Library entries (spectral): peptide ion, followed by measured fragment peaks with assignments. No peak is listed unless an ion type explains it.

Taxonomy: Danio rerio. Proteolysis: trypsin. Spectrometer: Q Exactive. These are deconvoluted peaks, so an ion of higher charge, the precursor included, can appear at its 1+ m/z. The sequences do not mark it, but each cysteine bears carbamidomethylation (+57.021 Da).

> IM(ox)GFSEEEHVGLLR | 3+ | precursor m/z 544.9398
* 102.055:19.42 "imm(E)"
* 110.072:49.84 "imm(H)"
* 120.081:100.00 "imm(F)"
* 175.119:37.32 "y1"
* 197.128:28.96 "b2-CH4SO"
* 261.127:15.22 "b2"
* 270.178:7.40 "int. VGL"
* 288.202:9.72 "y2"
* 458.307:76.22 "y4"
* 557.376:45.96 "y5"
* 584.801:37.84 "y10^2"
* 694.435:41.39 "y6"
* 805.458:8.26 "y7-H2O"
* 823.475:20.75 "y7"
* 952.514:23.08 "y8"
* 1063.551:7.26 "y9-H2O"
* 1168.593:32.80 "y10"
* 1315.655:13.04 "y11"
* 1372.682:63.11 "y12"
* 1455.718:53.61 "y13-CH4SO"
* 1519.715:19.81 "y13"
Probability correct: 99%

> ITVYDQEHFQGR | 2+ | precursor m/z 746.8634
* 101.071:4.97 "imm(Q)"
* 102.055:1.96 "imm(E)"
* 110.072:5.93 "imm(H)"
* 136.076:16.02 "imm(Y)"
* 158.092:2.55 "y1-NH3"
* 173.128:11.68 "int. TV-CO"
* 175.119:13.35 "y1"
* 187.144:17.79 "a2"
* 197.128:27.32 "b2-H2O"
* 201.123:10.50 "int. TV"
* 215.139:24.61 "b2"
* 216.098:4.68 "int. DQ-CO"
* 232.140:10.14 "y2"
* 235.144:6.34 "int. VY-CO"
* 244.092:1.74 "int. DQ"
* 263.140:2.77 "int. VY"
* 296.197:27.12 "b3-H2O"
* 314.208:3.38 "b3"
* 360.198:10.75 "y3"
* 407.158:2.17 "int. YDQ"
* 442.214:3.25 "y7-H2O^2"
* 451.219:3.21 "y7^2"
* 507.267:21.12 "y4"
* 644.327:29.59 "y5"
* 773.369:17.99 "y6"
* 831.388:1.98 "b7-H2O"
* 884.403:17.99 "y7-NH3"
* 901.427:25.34 "y7"
* 999.423:1.71 "y8-NH3"
* 1016.453:48.32 "y8"
* 1162.496:7.86 "y9-NH3"
* 1179.515:100.00 "y9"
* 1278.585:49.07 "y10"
* 1361.633:4.00 "y11-H2O"
* 1379.628:25.00 "y11"
Probability correct: 99%

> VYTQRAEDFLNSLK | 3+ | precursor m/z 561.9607
* 101.071:2.55 "imm(Q)"
* 120.081:38.18 "imm(F)"
* 129.102:16.09 "y1-H2O"
* 130.086:11.74 "y1-NH3"
* 136.076:66.75 "imm(Y)"
* 147.113:21.31 "y1"
* 173.129:2.23 "int. SL-CO"
* 201.123:2.86 "int. SL"
* 202.082:1.63 "int. NS"
* 228.134:1.99 "int. LN"
* 235.144:39.26 "a2"
* 260.197:6.09 "y2"
* 261.159:1.62 "int. FL"
* 263.139:10.19 "b2"
* 315.167:1.71 "int. LNS"
* 347.229:5.15 "y3"
* 386.216:1.98 "int. TQR"
* 461.272:3.89 "y4"
* 574.354:1.69 "y5"
* 652.333:3.10 "y11-NH3^2"
* 721.424:9.24 "y6"
* 836.451:1.77 "y7"
* 1036.525:1.98 "y9"
* 1320.684:8.80 "y11"
* 1421.735:100.00 "y12"
* 1566.785:23.65 "y13-H2O"
* 1584.802:49.37 "y13"
Probability correct: 99%

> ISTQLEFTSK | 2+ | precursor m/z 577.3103
* 101.071:26.29 "imm(Q)"
* 102.055:39.50 "imm(E)"
* 120.081:100.00 "imm(F)"
* 129.102:64.73 "y1-H2O"
* 130.087:29.93 "y1-NH3"
* 147.113:64.96 "y1"
* 173.129:36.80 "a2"
* 183.113:15.73 "b2-H2O"
* 201.123:44.54 "b2"
* 234.145:23.53 "y2"
* 284.162:13.91 "b3-H2O"
* 335.192:18.37 "y3"
* 482.259:20.25 "y4"
* 611.300:23.66 "y5"
* 724.385:40.90 "y6"
* 852.440:16.42 "y7"
* 953.478:42.69 "y8"
* 1040.516:23.34 "y9"
Probability correct: 99%

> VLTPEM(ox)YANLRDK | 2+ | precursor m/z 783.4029
* 102.055:3.40 "imm(E)"
* 129.102:14.42 "y1-H2O"
* 130.086:5.78 "y1-NH3"
* 136.075:6.72 "imm(Y)"
* 147.112:18.05 "y1"
* 185.165:32.03 "a2"
* 213.159:39.11 "b2"
* 314.208:7.01 "b3"
* 374.137:4.44 "int. PEM(ox)"
* 618.292:3.45 "y10-NH3^2"
* 716.404:7.60 "y6"
* 879.461:9.04 "y7"
* 1026.500:10.67 "y8"
* 1091.540:3.44 "y9-CH4SO"
* 1155.533:6.87 "y9"
* 1188.597:58.59 "y10-CH4SO"
* 1252.598:100.00 "y10"
* 1289.637:24.12 "y11-CH4SO"
* 1353.642:28.83 "y11"
Probability correct: 99%